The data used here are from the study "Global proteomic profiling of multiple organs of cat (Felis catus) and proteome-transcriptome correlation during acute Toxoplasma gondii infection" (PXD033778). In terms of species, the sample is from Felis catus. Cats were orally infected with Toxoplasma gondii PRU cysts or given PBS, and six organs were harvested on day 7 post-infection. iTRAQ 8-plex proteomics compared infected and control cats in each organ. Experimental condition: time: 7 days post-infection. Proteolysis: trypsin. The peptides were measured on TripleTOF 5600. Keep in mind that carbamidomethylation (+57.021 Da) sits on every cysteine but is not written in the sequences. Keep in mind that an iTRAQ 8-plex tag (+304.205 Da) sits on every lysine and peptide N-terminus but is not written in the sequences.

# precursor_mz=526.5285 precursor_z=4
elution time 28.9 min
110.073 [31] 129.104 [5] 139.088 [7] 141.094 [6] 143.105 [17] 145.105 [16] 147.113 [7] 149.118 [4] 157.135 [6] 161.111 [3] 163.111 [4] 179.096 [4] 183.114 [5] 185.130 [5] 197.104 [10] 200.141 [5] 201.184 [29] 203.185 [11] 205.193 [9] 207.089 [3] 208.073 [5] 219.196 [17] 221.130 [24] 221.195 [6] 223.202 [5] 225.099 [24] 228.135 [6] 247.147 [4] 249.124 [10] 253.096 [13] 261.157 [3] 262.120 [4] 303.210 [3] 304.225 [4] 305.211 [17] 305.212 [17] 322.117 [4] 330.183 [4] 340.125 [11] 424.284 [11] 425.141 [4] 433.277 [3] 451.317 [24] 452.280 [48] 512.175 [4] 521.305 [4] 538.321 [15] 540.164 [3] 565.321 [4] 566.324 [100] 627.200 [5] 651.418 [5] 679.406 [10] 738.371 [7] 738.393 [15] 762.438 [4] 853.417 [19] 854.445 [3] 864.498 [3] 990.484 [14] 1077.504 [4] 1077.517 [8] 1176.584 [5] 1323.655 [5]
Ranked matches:
- FNLTFVSHDGDDK (0.99)
Chemical formula: C80[13C]14H143N23[15N]2O29
Monoisotopic mass: 2102.0894 Da
Explained intensity: 62%
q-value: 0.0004
Source protein: threonine--tRNA ligase (TARS1, A0ABI7Z6J8)
Species: Felis catus
Precursor neutral mass: 2102.085 Da
Residues the ladder does not order: G10-D12
Ions assigned:
  566.32 b2
  452.28 b1
  110.07 imm(H)
  225.10 int. SH
  221.13 int. TF-CO
  451.32 y1
  853.42 y5
  305.21 tag ion
  738.39 y4
  538.32 a2
  990.48 y6
  424.28 a1
  340.13 int. SHD
  249.12 int. TF
  679.41 b3
  197.10 int. SH-CO
  1077.52 y7
  228.14 int. NL
  651.42 a3
  1323.66 y9
  1176.58 y8
  200.14 int. NL-CO
  425.14 int. HDGD
  762.44 b4-H2O
  322.12 int. SHD-H2O
  207.09 int. SH-H2O